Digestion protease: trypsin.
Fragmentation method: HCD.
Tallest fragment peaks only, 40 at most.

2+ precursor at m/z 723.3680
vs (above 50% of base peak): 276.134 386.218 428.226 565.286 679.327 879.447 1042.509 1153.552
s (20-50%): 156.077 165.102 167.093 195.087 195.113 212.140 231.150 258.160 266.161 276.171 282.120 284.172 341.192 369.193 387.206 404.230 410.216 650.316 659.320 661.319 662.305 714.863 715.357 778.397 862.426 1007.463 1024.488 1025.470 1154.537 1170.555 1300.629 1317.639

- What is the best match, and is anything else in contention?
  KFQYTVNHSGHK (0.99)

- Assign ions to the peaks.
  284.172	y(2)
341.192	y(3)
428.226	y(4)
565.286	y(5)
679.327	y(6)
778.397	y(7)
879.447	y(8)
1042.509	y(9)
1170.555	y(10)
1317.639	y(11)
659.320	y(11)++
276.171	b(2)
404.230	b(3)
650.316	b(11)++
266.161	y(2)-H2O
410.216	y(4)-H2O
661.319	y(6)-H2O
662.305	y(6)-NH3
862.426	y(8)-NH3
1024.488	y(9)-H2O
1025.470	y(9)-NH3
1153.552	y(10)-NH3
258.160	b(2)-H2O
386.218	b(3)-H2O
387.206	b(3)-NH3
714.863	prec-NH3++
167.093	GH-CO internal
195.087	GH internal
276.134	FQ internal
282.120	HSG internal

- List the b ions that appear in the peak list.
  b2, b3 and b11.

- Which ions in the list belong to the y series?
  y2, y3, y4, y5, y6, y7, y8, y9, y10 and y11.